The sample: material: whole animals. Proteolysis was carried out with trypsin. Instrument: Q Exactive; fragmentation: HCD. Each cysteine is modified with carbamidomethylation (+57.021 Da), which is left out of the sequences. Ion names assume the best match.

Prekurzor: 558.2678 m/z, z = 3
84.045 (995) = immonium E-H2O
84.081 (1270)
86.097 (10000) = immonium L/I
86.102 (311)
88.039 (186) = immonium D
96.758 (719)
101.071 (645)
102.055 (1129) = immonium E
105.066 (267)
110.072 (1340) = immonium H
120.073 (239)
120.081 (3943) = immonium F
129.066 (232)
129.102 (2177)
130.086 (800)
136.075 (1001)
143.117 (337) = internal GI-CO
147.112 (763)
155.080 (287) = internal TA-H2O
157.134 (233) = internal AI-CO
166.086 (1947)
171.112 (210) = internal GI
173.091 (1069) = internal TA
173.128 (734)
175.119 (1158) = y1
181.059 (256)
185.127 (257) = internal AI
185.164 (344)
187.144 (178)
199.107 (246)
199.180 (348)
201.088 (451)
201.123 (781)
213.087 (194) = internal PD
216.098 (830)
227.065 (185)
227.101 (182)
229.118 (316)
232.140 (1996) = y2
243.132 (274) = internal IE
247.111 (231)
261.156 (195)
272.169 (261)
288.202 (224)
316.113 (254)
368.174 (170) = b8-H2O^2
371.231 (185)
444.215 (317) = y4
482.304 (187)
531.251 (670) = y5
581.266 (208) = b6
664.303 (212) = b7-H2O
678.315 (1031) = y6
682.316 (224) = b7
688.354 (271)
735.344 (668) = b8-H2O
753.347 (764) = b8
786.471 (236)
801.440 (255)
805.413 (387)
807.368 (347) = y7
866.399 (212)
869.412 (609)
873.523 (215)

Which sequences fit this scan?
GHTDGITAIEFSPDGR
Confidence: 99%

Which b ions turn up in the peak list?
b6, b7 and b8.

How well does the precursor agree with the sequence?
The m/z should be 558.2690 in theory, so the error is -2.2 ppm.

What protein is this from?
Katanin p80 WD40 repeat-containing subunit B1 (KATNB1, B3RIM3, Trichoplax adhaerens), residues 146 to 161.

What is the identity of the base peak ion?
At m/z 86.097: immonium L/I, corresponding to the immonium ion of leucine or isoleucine.